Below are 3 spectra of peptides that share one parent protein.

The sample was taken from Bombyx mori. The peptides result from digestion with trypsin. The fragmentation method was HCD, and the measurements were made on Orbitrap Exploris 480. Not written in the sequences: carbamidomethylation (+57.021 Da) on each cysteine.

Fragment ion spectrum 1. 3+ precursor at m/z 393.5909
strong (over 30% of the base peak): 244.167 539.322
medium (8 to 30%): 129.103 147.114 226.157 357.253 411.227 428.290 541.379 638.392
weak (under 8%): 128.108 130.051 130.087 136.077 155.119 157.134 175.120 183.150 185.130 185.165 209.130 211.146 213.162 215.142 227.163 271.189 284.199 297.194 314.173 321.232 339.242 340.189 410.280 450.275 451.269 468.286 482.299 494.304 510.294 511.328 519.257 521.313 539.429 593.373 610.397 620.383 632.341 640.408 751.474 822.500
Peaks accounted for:
ion	m/z
y1-H2O	129.103
y1-NH3	130.087
y1	147.114
internal LA-CO	157.134
internal PI-CO	183.150
internal LA	185.130
internal VL-CO	185.165
b2-NH3	209.130
internal PI	211.146
internal VL	213.162
b2	226.157
b2 isotope	227.163
y2	244.167
y5++	271.189
internal AVL	284.199
internal IEA	314.173
b3-H2O	321.232
b3	339.242
internal PIE	340.189
y3	357.253
y4-H2O	410.280
internal PIEA	411.227
y4	428.290
b4-H2O	450.275
b4	468.286
internal PIEAV	510.294
a5	511.328
b5-H2O	521.313
b5	539.322
y5	541.379
a6	610.397
b6-H2O	620.383
b6	638.392
b7	751.474
Interpretation: KPIEAVLAIPK
ID confidence: secure, 99%

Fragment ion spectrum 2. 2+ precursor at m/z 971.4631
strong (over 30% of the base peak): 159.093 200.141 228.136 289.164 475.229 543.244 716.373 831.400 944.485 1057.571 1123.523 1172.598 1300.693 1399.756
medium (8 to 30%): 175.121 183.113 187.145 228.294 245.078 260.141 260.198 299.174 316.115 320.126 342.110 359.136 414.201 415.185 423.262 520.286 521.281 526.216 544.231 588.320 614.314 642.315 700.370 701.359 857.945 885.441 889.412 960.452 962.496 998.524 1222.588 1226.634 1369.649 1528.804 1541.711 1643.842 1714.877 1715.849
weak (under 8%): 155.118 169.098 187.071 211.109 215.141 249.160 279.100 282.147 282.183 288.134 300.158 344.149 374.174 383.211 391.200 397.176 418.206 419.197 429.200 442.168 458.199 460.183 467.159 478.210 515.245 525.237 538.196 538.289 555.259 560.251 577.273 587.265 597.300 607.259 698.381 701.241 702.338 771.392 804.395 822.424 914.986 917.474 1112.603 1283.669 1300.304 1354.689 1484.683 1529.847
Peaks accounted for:
ion	m/z
W immonium	159.093
a2	187.145
b2	215.141
y2	260.198
b3-H2O	383.211
y3	423.262
y4-H2O	520.286
y4	538.289
b5-H2O	555.259
y5	701.359
b6-H2O	702.338
y7	889.412
y8	960.452
y9	1123.523
y10	1222.588
y11	1369.649
y12	1484.683
y13	1541.711
Interpretation: LTWGDFVYAGMYDYLK
ID confidence: secure, 99%

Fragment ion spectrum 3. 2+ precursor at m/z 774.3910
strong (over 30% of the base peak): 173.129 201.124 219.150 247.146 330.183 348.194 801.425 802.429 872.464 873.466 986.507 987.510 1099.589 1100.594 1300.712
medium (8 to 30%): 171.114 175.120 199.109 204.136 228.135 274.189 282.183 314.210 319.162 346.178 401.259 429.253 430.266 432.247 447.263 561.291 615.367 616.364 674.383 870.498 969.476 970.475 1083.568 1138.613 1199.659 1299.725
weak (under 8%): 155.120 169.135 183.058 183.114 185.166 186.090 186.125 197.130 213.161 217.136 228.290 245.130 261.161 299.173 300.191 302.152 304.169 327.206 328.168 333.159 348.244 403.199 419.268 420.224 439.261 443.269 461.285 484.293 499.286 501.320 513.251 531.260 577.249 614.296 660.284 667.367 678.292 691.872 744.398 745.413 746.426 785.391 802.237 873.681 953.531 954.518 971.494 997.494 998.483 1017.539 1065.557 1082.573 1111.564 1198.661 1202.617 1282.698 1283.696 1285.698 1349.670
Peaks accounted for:
ion	m/z
a2	171.114
y2-H2O	186.125
b2	199.109
y2	204.136
internal PFG	302.152
y3	319.162
b3-H2O	328.168
internal FGQ	333.159
b3	346.178
b4	403.199
y4	432.247
internal PVLE	439.261
b5-H2O	513.251
b5	531.260
y5	561.291
internal PFGQM[+15.9949]	577.249
b6-CH4SO	614.296
b6-H2O	660.284
internal PVLEID	667.367
y6	674.383
b6	678.292
y8	870.498
y9-CH4SO	953.531
b9-NH3	970.475
b9	987.510
y9	1017.539
y11-CH4SO	1138.613
y11	1202.617
y12	1349.670
Interpretation: TPFGQM[+15.9949]PVLEIDGK
ID confidence: probable, 90%
Likely also present: FVTVLNAGENNIVR, charge 2, m/z 773.43; its peaks: y1 175.120, b2 247.146, y2 274.189, b3 348.194, b4 447.263, y4 501.320, y7 801.425, y8 872.464, y9 986.507, y10 1099.589, y11 1198.661

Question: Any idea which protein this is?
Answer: glutathione transferase (GST sigma, Q5CCJ4).

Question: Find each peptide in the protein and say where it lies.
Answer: TPFGQMPVLEIDGK (46-59), LTWGDFVYAGMYDYLK (149-164), KPIEAVLAIPK (181-191).

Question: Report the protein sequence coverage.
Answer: 20% (41 of 204 residues).